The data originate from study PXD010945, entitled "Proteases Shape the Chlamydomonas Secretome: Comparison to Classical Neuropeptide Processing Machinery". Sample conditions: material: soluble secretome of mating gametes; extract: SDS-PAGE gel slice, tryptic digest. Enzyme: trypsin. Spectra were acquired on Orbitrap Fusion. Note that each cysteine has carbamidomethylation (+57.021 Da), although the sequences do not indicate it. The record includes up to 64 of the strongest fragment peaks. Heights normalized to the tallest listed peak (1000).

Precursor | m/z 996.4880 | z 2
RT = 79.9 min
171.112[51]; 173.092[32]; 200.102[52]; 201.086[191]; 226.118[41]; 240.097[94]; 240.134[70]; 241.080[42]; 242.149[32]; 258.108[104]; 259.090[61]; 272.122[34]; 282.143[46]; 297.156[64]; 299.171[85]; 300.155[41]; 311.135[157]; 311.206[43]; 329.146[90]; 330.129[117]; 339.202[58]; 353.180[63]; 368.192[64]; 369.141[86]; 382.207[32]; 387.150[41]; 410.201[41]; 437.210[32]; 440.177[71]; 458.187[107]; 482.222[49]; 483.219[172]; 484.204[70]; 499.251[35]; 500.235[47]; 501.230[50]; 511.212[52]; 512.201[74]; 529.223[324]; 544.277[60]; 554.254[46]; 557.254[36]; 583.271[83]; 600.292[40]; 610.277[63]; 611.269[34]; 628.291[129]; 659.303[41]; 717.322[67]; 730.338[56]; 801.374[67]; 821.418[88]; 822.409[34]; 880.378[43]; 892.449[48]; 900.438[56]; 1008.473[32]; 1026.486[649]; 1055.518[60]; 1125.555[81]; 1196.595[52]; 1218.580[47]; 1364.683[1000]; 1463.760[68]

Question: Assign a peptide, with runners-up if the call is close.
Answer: AEEQAVPAAVPQAADAYYK, probability 99%

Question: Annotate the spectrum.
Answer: int AV (171.112), a2 (173.092), int QA (200.102), b2 (201.086), int PQ (226.118), int EQ-18 (240.097), int PAA (240.134), int EE-18 (241.080), int AAV (242.149), int EQ (258.108), int EE (259.090), int PQA (297.156), int QAV (299.171), int EQA-18 (311.135), int EQA (329.146), b3 (330.129), int AVPA (339.202), int PQAA (368.192), int EEQ-18 (369.141), int EEQ (387.150), b4-18 (440.177), b4 (458.187), int PQAAD (483.219), a5 (501.230), b5-18 (511.212), b5-17 (512.201), b5 (529.223), y4 (544.277), int PQAADA (554.254), b6-18 (610.277), b6-17 (611.269), b6 (628.291), y5 (659.303), y6 (730.338), y7 (801.374), y9-18 (1008.473), y9 (1026.486), y10 (1125.555), y11 (1196.595), y13 (1364.683), y14 (1463.760)

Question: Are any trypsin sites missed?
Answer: None.

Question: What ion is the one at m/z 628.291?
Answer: At m/z 628.291: b6, corresponding to the first 6 residues (AEEQAV), charge 1+.

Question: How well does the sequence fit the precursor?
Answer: Using the theoretical m/z of 996.4891, one obtains an error of -1.1 ppm.

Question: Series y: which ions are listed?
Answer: y4, y5, y6, y7, y9, y10, y11, y13 and y14.